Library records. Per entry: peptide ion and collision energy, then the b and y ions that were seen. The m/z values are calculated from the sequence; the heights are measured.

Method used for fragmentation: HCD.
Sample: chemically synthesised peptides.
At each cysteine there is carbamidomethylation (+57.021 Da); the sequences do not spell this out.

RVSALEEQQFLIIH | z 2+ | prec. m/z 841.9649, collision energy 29
[156.077, 1000] [y1]; [269.161, 628] [y2]; [382.245, 140] [y3]; [457.241, 93] [b8++]; [495.329, 47] [y4]; [521.270, 302] [b9++]; [527.330, 47] [b5]; [594.804, 465] [b10++]; [651.346, 186] [b11++]; [656.373, 140] [b6];
[707.888, 93] [b12++]; [785.415, 93] [b7]; [913.474, 93] [b8]; [1041.532, 233] [b9]; [1188.601, 209] [b10]; [1301.685, 349] [b11]; [1414.769, 535] [b12]; [1527.853, 442] [b13]

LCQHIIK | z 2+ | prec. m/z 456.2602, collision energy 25
[147.113, 550] [y1]; [260.197, 350] [y2]; [274.122, 460] [b2]; [326.665, 60] [b5++]; [373.281, 160] [y3]; [383.207, 10] [b6++]; [399.718, 880] [y6++]; [402.181, 60] [b3]; [510.340, 280] [y4]; [539.240, 330] [b4];
[638.398, 980] [y5]; [652.324, 610] [b5]; [765.408, 490] [b6]; [798.429, 1000] [y6]

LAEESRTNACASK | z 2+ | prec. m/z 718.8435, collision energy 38
[147.113, 520] [y1]; [185.128, 640] [b2]; [234.145, 1000] [y2]; [305.182, 340] [y3]; [314.171, 140] [b3]; [443.214, 80] [b4]; [451.222, 50] [b8++]; [465.213, 260] [y4]; [486.741, 40] [b9++]; [497.740, 110] [y9++];
[536.250, 110] [y5]; [562.262, 110] [y10++]; [626.783, 150] [y11++]; [650.293, 40] [y6]; [662.302, 360] [y12++]; [686.347, 90] [b6]; [751.340, 80] [y7]; [901.437, 230] [b8]; [907.441, 50] [y8]; [972.474, 400] [b9];
[994.473, 240] [y9]; [1123.516, 130] [y10]; [1132.505, 310] [b10]; [1203.542, 320] [b11]; [1252.559, 310] [y11]; [1290.574, 180] [b12]; [1323.596, 180] [y12]

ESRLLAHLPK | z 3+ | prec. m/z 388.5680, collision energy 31
[147.113, 340] [y1]; [217.082, 80] [b2]; [243.637, 10] [b4++]; [244.166, 980] [y2]; [247.658, 430] [y4++]; [283.176, 120] [y5++]; [357.250, 330] [y3]; [373.183, 280] [b3]; [404.227, 690] [b7++]; [460.769, 150] [b8++];
[474.311, 20] [y8++]; [486.267, 290] [b4]; [494.309, 120] [y4]; [509.296, 60] [b9++]; [517.827, 110] [y9++]; [565.346, 170] [y5]; [599.351, 330] [b5]; [670.388, 1000] [b6]; [807.447, 270] [b7]; [920.531, 60] [b8]

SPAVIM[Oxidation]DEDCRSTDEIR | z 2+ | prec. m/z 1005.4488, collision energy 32
[175.119, 453] [y1]; [185.092, 126] [b2]; [256.129, 558] [b3]; [288.203, 1000] [y2]; [355.198, 526] [b4]; [417.246, 958] [y3]; [468.282, 147] [b5]; [518.746, 726] [y8++]; [532.273, 63] [y4]; [576.259, 126] [y9++];
[615.317, 63] [b6]; [633.320, 74] [y5]; [640.780, 832] [y10++]; [698.294, 126] [y11++]; [720.352, 168] [y6]; [730.344, 74] [b7]; [739.816, 95] [b13++]; [859.387, 74] [b8]; [913.406, 147] [y15++]; [974.414, 211] [b9];
[1036.484, 600] [y8]; [1722.695, 168] [b15]

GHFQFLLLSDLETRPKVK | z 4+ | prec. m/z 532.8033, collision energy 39
[147.113, 741] [y1]; [195.088, 296] [b2]; [246.181, 259] [y2]; [342.156, 296] [b3]; [470.215, 556] [b4]; [471.329, 148] [y4]; [485.806, 222] [y8++]; [543.319, 222] [y9++]; [586.835, 889] [y10++]; [617.283, 1000] [b5];
[628.344, 111] [b16+++]; [636.343, 111] [b11++]; [643.377, 667] [y11++]; [699.919, 296] [y12++]; [728.478, 407] [y6]; [730.367, 593] [b6]; [756.461, 148] [y13++]; [843.451, 222] [b7]; [857.520, 407] [y7]; [970.604, 222] [y8];
[1085.631, 148] [y9]; [1172.663, 407] [y10]; [1285.747, 111] [y11]

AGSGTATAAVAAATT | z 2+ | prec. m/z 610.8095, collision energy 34
[120.066, 550] [y1]; [129.066, 140] [b2]; [216.098, 130] [b3]; [221.113, 1000] [y2]; [273.119, 70] [b4]; [374.167, 130] [b5]; [434.225, 20] [y5]; [445.204, 90] [b6]; [546.252, 60] [b7]; [617.289, 110] [b8];
[688.326, 340] [b9]; [787.394, 340] [b10]; [858.432, 350] [b11]; [929.469, 150] [b12]; [1000.506, 30] [b13]

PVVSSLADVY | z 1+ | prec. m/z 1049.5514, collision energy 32
[182.081, 10] [y1]; [197.128, 1000] [b2]; [281.150, 20] [y2]; [296.197, 740] [b3]; [383.229, 380] [b4]; [470.261, 280] [b5]; [583.345, 150] [b6]; [654.382, 120] [b7]; [769.409, 580] [b8]; [868.477, 40] [b9]

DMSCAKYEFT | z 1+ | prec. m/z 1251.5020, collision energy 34
[120.066, 20] [y1]; [247.075, 860] [b2]; [267.134, 110] [y2]; [334.107, 590] [b3]; [494.137, 320] [b4]; [559.240, 30] [y4]; [565.174, 630] [b5]; [687.335, 450] [y5]; [693.269, 170] [b6]; [758.372, 110] [y6];
[856.333, 1000] [b7]; [918.403, 40] [y7]; [985.375, 530] [b8]; [1005.435, 30] [y8]; [1132.444, 130] [b9]; [1136.475, 20] [y9]

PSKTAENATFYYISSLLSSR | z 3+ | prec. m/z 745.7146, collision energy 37
[157.097, 20] [b3++]; [175.119, 160] [y1]; [185.092, 30] [b2]; [262.151, 60] [y2]; [313.187, 80] [b3]; [349.183, 150] [y3]; [414.235, 40] [b4]; [450.725, 30] [b9++]; [462.267, 200] [y4]; [485.272, 30] [b5];
[524.259, 30] [b10++]; [575.351, 120] [y5]; [605.791, 20] [b11++]; [614.314, 70] [b6]; [662.383, 300] [y6]; [687.322, 10] [b12++]; [728.357, 70] [b7]; [749.415, 1000] [y7]; [799.394, 70] [b8]; [862.499, 580] [y8];
[900.442, 80] [b9]; [1025.563, 390] [y9]; [1047.510, 110] [b10]; [1188.626, 160] [y10]; [1210.574, 70] [b11]; [1335.694, 70] [y11]; [1373.637, 40] [b12]; [1436.742, 20] [y12]

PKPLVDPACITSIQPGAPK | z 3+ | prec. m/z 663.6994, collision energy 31
[147.113, 150] [y1]; [226.155, 380] [b2]; [235.142, 40] [y5++]; [244.166, 390] [y2]; [299.171, 40] [y6++]; [315.203, 70] [y3]; [355.713, 20] [y7++]; [372.224, 80] [y4]; [374.224, 20] [b7++]; [409.742, 20] [b8++];
[436.292, 20] [b4]; [449.753, 20] [y9++]; [469.277, 1000] [y5]; [489.758, 220] [b9++]; [535.360, 100] [b5]; [546.299, 80] [b10++]; [596.823, 30] [b11++]; [597.336, 190] [y6]; [650.387, 200] [b6]; [670.356, 40] [y13++];
[710.420, 200] [y7]; [760.911, 20] [b14++]; [797.452, 450] [y8]; [818.477, 180] [b8]; [882.472, 60] [y17++]; [898.499, 750] [y9]; [946.519, 250] [y18++]; [978.508, 210] [b9]; [1011.583, 170] [y10]; [1091.592, 80] [b10];
[1171.614, 70] [y11]; [1192.639, 20] [b11]; [1339.704, 40] [y13]

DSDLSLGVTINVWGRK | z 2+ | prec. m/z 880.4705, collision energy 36
[147.113, 60] [y1]; [203.066, 230] [b2]; [318.093, 1000] [b3]; [360.235, 200] [y3]; [431.177, 160] [b4]; [518.209, 180] [b5]; [546.315, 250] [y4]; [645.383, 130] [y5]; [759.426, 280] [y6]; [872.510, 180] [y7];
[973.558, 500] [y8]; [1072.626, 150] [y9]; [1129.648, 580] [y10]; [1242.732, 170] [y11]; [1329.764, 150] [y12]

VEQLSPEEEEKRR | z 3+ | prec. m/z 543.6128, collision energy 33
[175.119, 90] [y1]; [229.118, 290] [b2]; [357.177, 140] [b3]; [359.204, 30] [y5++]; [423.725, 70] [y6++]; [459.315, 30] [y3]; [470.261, 10] [b4]; [488.246, 20] [y7++]; [536.773, 540] [y8++]; [580.289, 800] [y9++];
[588.358, 20] [y4]; [636.831, 780] [y10++]; [700.860, 1000] [y11++]; [717.400, 20] [y5]; [765.381, 470] [y12++]; [1072.538, 20] [y8]